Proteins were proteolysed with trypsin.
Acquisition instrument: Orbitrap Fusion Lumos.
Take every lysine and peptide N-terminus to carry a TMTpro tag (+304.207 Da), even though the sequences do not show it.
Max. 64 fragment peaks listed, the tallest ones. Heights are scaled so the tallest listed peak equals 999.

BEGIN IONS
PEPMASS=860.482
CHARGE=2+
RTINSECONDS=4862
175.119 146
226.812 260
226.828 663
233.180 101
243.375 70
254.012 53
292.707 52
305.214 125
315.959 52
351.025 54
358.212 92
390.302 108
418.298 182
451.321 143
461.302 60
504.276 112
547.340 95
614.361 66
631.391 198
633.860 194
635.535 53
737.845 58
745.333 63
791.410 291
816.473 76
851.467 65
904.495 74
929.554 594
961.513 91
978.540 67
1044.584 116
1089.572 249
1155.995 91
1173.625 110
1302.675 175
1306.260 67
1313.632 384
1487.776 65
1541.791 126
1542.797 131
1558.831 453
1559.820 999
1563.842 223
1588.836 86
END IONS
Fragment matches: 175.119 y1, 631.391 y5, 816.473 y7, 929.554 y8, 1044.584 y9, 1173.625 y10, 1302.675 y11, 418.298 b1, 547.340 b2, 791.410 b4, 904.495 b5, 961.513 b6, 1089.572 b7, 614.361 y5-NH3, 390.302 a1, 358.212 internal PLF, 305.214 intact tag
Suggested sequence: LEEDLGQPLFVR, probability 99%
Mods: only the fixed ones; Formula: C72[13C]7H127N17[15N]2O23